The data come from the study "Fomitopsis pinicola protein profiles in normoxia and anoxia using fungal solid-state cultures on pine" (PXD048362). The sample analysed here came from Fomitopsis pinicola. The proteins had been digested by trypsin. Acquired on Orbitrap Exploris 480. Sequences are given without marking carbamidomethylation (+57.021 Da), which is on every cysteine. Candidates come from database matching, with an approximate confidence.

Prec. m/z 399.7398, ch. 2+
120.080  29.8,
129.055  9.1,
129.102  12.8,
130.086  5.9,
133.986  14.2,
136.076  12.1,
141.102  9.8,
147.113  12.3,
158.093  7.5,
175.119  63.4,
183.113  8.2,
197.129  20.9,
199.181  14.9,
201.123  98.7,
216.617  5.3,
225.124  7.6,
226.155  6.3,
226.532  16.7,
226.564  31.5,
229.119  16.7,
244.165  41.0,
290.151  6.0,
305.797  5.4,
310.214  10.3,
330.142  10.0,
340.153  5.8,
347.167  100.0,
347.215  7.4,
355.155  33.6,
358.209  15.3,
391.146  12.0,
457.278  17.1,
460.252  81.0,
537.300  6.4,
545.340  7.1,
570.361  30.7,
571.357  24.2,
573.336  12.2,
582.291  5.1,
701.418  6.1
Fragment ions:
147.113: y1
244.165: y2
358.209: y3
457.278: y4
570.361: y5
229.119: b2
129.102: y1-18
130.086: y1-17
226.155: y2-18
537.300: b5-18
201.123: a2
Likeliest peptide: DLLVNPK - tentative / DIIVNPK - tentative
The I/L forms fit the peaks equally well.
Neutral mass: 797.465 Da